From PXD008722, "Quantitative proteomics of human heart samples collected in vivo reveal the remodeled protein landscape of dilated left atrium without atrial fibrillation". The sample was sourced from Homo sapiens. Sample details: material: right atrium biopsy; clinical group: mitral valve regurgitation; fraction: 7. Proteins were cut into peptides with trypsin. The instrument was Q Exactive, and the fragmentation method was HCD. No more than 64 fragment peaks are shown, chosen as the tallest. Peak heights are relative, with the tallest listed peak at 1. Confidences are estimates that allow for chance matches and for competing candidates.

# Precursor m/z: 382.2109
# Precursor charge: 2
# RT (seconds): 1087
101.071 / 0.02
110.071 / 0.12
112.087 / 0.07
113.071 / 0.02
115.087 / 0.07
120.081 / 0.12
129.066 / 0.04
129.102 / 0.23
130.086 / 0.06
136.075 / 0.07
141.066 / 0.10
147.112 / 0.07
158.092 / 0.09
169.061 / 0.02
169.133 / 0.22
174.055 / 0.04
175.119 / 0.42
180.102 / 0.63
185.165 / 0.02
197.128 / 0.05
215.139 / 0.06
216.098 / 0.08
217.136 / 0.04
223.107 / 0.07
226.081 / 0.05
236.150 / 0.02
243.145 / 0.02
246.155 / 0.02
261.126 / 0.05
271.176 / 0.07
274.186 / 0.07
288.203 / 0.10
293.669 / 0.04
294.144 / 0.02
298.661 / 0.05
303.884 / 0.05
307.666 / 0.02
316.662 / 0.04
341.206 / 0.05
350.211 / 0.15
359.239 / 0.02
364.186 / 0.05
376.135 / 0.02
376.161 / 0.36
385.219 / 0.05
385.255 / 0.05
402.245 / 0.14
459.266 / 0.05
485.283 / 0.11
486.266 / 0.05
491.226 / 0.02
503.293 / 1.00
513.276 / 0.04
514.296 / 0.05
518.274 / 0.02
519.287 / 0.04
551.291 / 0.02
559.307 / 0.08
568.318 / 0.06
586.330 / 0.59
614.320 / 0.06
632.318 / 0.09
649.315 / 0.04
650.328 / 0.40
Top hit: M(ox)LSAVAR
ID confidence: 0.70
Competing matches: LM(ox)SAVAR, 0.05
The peaks leave doubt about the order of one residue pair.
Precursor neutral mass: 762.407 Da
Peak labels under the best match:
* 175.119 = y(1)
* 246.155 = y(2)
* 503.293 = y(5)
* 261.126 = b(2)
* 158.092 = y(1)-17
* 485.283 = y(5)-18
* 486.266 = y(5)-17
* 243.145 = y(5)-18^2
* 197.128 = b(2)-64
* 350.211 = precursor-64^2
* 112.087 = imm R-17